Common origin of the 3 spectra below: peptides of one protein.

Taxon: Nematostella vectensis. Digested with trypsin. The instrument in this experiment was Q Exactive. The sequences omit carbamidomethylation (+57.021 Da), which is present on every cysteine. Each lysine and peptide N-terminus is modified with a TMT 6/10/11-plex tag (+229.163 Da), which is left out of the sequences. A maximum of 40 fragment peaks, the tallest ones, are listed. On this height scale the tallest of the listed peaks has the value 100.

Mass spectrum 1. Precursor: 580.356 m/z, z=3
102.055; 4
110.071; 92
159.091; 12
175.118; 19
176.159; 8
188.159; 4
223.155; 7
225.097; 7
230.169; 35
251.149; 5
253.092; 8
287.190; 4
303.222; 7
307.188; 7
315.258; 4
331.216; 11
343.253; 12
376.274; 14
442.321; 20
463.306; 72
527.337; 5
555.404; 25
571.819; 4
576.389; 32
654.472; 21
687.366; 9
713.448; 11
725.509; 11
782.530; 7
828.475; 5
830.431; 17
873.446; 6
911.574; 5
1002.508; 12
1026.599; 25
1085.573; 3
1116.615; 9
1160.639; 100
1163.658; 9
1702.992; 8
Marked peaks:
ion	m/z
immonium E	102.06
immonium H	110.07
y2-H2O++	223.16
int. DH-CO	225.10
cleaved tag	230.17
int. HI	251.15
int. DH	253.09
a1	315.26
b1	343.25
y1	376.27
b2	442.32
y2	463.31
b3	555.40
y3	576.39
b4	654.47
y4	713.45
b5	725.51
b6	782.53
y5	828.48
b7	911.57
b8	1026.60
y8	1085.57
b9	1163.66
Assignment: LVIVAGEDHISK 99%

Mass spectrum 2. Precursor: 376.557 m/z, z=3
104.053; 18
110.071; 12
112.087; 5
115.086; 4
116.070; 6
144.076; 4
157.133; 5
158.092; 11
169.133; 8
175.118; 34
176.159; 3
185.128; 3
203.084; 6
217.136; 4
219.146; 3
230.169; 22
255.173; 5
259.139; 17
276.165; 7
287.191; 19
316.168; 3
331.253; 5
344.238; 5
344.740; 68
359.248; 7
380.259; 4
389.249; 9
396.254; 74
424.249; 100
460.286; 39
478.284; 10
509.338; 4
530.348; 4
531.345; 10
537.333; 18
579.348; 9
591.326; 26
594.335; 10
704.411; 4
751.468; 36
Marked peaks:
ion	m/z
immonium M	104.05
immonium H	110.07
immonium R-NH3	112.09
int. AI-CO	157.13
y1-NH3	158.09
y1	175.12
int. AI	185.13
int. MA	203.08
cleaved tag	230.17
y2-NH3	259.14
y2	276.17
b1	287.19
int. LMA	316.17
y3	389.25
a2	396.25
b2	424.25
y4	460.29
a3	509.34
b3	537.33
y5	591.33
y6	704.41
Assignment: GHLMAITR 99%

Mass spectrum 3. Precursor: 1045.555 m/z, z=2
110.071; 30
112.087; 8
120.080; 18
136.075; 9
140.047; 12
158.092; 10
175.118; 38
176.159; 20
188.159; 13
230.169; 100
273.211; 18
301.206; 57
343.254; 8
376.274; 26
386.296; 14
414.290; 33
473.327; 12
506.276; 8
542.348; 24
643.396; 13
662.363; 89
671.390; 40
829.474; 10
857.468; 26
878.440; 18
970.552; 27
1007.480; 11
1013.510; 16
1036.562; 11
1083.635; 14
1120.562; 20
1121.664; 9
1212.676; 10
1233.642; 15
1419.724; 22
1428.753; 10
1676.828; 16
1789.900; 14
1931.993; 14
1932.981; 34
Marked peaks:
ion	m/z
immonium R-NH3	112.09
y1-NH3	158.09
y1	175.12
cleaved tag	230.17
a1	273.21
b1	301.21
a2	386.30
b2	414.29
y4	506.28
b3	542.35
a4	643.40
y6	662.36
b4	671.39
a5	829.47
b5	857.47
y8	878.44
b6	970.55
y9	1007.48
b7	1083.64
y10	1120.56
b8	1212.68
y11	1233.64
y12	1419.72
b10	1428.75
y14	1676.83
y15	1789.90
Assignment: AIQEWLLETDGVSLMR 90%

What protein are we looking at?
DNA-directed RNA polymerase subunit (NEMVEDRAFT_v1g229643, A7S8F9).